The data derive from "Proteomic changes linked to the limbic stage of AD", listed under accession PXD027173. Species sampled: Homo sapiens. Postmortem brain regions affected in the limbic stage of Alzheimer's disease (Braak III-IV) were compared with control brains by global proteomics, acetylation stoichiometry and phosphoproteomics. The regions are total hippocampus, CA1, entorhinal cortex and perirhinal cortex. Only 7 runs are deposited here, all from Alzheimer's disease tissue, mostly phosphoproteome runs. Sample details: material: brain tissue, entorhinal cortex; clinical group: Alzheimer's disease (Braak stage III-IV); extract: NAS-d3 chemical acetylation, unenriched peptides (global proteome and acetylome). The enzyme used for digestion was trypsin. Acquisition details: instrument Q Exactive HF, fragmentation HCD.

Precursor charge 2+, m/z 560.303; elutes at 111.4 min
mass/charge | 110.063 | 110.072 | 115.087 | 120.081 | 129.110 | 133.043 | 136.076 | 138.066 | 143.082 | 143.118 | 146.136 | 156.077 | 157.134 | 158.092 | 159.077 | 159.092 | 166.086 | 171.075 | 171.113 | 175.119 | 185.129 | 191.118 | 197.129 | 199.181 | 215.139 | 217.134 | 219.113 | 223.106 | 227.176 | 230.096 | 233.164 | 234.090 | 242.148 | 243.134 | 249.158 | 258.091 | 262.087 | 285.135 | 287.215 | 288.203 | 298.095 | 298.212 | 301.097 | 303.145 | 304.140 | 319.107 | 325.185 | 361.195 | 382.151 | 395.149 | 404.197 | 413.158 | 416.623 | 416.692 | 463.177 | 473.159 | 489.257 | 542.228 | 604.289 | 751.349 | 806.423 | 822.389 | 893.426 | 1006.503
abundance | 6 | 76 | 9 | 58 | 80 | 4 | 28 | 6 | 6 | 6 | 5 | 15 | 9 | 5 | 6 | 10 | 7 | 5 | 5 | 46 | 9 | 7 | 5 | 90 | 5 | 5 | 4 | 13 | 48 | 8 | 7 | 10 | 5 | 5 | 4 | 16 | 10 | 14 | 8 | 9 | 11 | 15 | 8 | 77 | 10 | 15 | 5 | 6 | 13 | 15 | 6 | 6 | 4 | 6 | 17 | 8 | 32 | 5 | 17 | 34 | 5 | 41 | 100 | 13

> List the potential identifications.
LLAAFDQWR
P(correct): 0.99

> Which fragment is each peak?
y1 175.119 | y2 361.195 | y3 489.257 | y4 604.289 | y5 751.349 | y6 822.389 | y7 893.426 | y8 1006.503 | b2 227.176 | b3 298.212 | y1-NH3 158.092 | a2 199.181 | int. AA-CO 115.087 | int. AA 143.082 | int. LA-CO 157.134 | int. LA 185.129 | int. AF-CO 191.118 | int. AF 219.113 | immonium F 120.081 | immonium W 159.092

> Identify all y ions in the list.
y1, y2, y3, y4, y5, y6, y7 and y8.

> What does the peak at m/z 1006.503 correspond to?
m/z 1006.503 corresponds to y8, i.e. the last 8 residues (LAAFDQWR), charge 1+.

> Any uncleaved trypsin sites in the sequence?
No.

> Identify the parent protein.
Dihydropyrimidinase-related protein 2 (DPYSL2, Q16555), residues 116 to 124.